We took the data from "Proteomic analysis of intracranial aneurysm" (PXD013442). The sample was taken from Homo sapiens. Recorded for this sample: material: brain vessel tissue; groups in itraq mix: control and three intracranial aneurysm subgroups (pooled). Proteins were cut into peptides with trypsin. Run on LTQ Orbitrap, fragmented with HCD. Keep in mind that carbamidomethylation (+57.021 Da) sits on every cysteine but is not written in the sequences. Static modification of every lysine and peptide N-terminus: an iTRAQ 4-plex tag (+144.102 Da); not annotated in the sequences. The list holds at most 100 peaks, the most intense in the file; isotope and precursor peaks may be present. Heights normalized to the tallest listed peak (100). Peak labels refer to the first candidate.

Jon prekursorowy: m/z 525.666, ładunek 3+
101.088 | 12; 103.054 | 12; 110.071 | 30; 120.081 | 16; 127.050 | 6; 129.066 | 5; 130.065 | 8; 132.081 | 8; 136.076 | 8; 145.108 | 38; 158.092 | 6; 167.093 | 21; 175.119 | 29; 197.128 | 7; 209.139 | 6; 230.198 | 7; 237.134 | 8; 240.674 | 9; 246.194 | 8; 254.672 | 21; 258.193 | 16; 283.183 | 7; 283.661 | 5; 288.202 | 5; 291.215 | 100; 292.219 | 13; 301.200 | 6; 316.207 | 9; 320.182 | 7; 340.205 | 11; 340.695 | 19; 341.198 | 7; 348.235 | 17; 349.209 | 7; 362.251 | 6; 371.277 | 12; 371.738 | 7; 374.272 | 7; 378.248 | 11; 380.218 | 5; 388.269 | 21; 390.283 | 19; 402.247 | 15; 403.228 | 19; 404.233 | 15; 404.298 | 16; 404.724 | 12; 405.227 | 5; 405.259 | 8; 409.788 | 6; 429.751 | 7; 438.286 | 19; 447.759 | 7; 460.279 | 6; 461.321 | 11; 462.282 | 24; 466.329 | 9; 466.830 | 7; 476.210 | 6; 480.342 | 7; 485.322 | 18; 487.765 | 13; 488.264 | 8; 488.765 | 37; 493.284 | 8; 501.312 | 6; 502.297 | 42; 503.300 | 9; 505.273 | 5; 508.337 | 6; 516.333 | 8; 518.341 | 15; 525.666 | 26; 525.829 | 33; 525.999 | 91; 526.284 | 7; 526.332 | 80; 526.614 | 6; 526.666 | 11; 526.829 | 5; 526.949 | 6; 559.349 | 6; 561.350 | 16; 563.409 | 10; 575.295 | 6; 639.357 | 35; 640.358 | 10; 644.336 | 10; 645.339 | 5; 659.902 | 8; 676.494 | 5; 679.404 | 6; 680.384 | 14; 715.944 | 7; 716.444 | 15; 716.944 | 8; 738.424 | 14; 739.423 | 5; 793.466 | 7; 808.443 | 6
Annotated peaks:
291.215  y1 +K
563.409  y2 +K
676.494  y3 +I
374.272  y4++ +A
409.788  y5++ +A
466.329  y6++ +L
258.193  b1 +I
644.336  b4 +EQE
230.198  a1
525.666  p+++
145.108  whole tag
292.219  y1 13C
466.830  y6++ 13C
645.339  b4 13C
Best hit: IEQELAAIKK (99%)
Elemental formula: C63[13C]9H127N16[15N]3O19; Explained intensity: 18%; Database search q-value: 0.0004; From protein: Collagen alpha-1(XII) chain (COL12A1, Q99715); Residues: 620-629; Protein's organism: Homo sapiens